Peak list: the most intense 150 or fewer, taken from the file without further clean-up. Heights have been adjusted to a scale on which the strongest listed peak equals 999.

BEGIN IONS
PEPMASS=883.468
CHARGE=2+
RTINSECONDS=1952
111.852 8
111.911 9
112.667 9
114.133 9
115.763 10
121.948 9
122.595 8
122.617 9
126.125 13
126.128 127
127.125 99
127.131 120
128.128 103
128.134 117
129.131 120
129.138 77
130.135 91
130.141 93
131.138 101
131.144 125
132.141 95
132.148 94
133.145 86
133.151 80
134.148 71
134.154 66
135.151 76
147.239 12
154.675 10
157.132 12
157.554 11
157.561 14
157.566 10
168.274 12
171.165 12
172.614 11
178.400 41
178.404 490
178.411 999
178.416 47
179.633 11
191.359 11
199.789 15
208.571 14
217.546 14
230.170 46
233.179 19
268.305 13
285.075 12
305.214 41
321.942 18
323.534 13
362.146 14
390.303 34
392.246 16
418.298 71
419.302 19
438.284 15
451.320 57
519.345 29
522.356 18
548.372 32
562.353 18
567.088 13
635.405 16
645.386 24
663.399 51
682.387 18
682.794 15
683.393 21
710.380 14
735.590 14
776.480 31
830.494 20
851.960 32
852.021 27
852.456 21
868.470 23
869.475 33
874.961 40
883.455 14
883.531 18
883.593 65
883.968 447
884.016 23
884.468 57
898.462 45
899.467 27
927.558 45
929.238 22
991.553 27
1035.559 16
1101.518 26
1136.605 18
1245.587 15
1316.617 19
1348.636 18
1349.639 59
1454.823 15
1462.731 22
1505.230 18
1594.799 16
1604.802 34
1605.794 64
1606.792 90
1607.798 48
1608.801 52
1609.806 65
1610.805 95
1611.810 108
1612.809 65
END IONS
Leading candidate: (+304.21)-ITFSDSEC(+57.02)AK(+304.21) (more likely than not)
Measured neutral mass: 1764.921 Da
Annotation:
m/z 126.125: reporter ion
m/z 126.128: reporter ion
m/z 127.125: reporter ion
m/z 127.131: reporter ion
m/z 128.128: reporter ion
m/z 128.134: reporter ion
m/z 129.131: reporter ion
m/z 129.138: reporter ion
m/z 130.135: reporter ion
m/z 130.141: reporter ion
m/z 131.138: reporter ion
m/z 131.144: reporter ion
m/z 132.141: reporter ion
m/z 132.148: reporter ion
m/z 133.145: reporter ion
m/z 133.151: reporter ion
m/z 134.148: reporter ion
m/z 134.154: reporter ion
m/z 135.151: reporter ion
m/z 305.214: whole tag
m/z 390.303: a1
m/z 418.298: b1
m/z 419.302: b1 M+1
m/z 451.320: y1
m/z 519.345: b2
m/z 522.356: y2
m/z 682.387: y3
m/z 868.470: b5
m/z 874.961: p-NH3++
m/z 898.462: y5
m/z 899.467: y5 M+1
m/z 1348.636: y9

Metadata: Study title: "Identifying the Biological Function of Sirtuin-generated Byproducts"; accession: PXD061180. The specimen is from Homo sapiens. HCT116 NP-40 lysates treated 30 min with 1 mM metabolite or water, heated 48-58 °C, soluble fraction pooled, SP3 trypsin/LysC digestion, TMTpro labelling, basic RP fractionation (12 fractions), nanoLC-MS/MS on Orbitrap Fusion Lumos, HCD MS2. Sample details: strain: HCT116; material: cell lysate; extract: soluble fraction after 48-58 °C heat gradient; multiplexed treatments: water control, O-acetyl-ADP-ribose, ADP-ribose, nicotinamide, NAD, AMP (1 mM each). Digestion protease: trypsin. Instrument: Orbitrap Fusion Lumos (fragmentation by HCD).